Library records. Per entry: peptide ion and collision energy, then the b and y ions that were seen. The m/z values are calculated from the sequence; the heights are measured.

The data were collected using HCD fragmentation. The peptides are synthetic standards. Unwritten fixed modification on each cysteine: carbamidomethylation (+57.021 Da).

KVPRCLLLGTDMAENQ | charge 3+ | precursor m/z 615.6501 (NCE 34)
[147.08,100%] y1
[228.17,8%] b2
[261.12,19%] y2
[434.27,4%] b7^2
[490.81,7%] b8^2
[519.32,2%] b9^2
[569.84,5%] b10^2
[627.36,66%] b11^2
[641.36,4%] b5
[692.88,13%] b12^2
[728.39,14%] b13^2
[754.44,6%] b6
[792.92,8%] b14^2
[867.52,10%] b7
[980.61,6%] b8
[1037.63,2%] b9
[1253.70,7%] b11

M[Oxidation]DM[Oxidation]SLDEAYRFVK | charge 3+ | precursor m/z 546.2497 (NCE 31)
[147.11,86%] y1
[197.13,15%] y3^2
[246.18,15%] y2
[263.07,25%] b2
[392.23,19%] y6^2
[410.11,8%] b3
[456.75,43%] y7^2
[514.26,82%] y8^2
[549.35,6%] y4
[570.81,41%] y9^2
[614.32,100%] y10^2
[622.75,16%] b10^2
[687.84,61%] y11^2
[712.41,23%] y5
[745.35,34%] y12^2
[783.45,22%] y6
[912.49,13%] y7
[1027.52,27%] y8

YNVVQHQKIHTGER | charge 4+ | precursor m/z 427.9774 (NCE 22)
[175.12,2%] y1
[181.10,2%] y3^2
[231.62,2%] y4^2
[278.11,22%] b2
[300.15,3%] y5^2
[356.69,1%] y6^2
[361.18,3%] y3
[369.20,2%] y9^3
[377.18,3%] b3
[411.89,6%] y10^3
[416.56,2%] b10^3
[420.74,3%] y7^2
[444.91,36%] y11^3
[462.23,4%] y4
[476.25,3%] b4
[477.93,100%] y12^3
[484.77,3%] y8^2
[515.95,98%] y13^3
[553.30,9%] y9^2
[599.29,3%] y5
[617.33,6%] y10^2
[624.34,1%] b10^2
[666.86,11%] y11^2
[712.37,1%] y6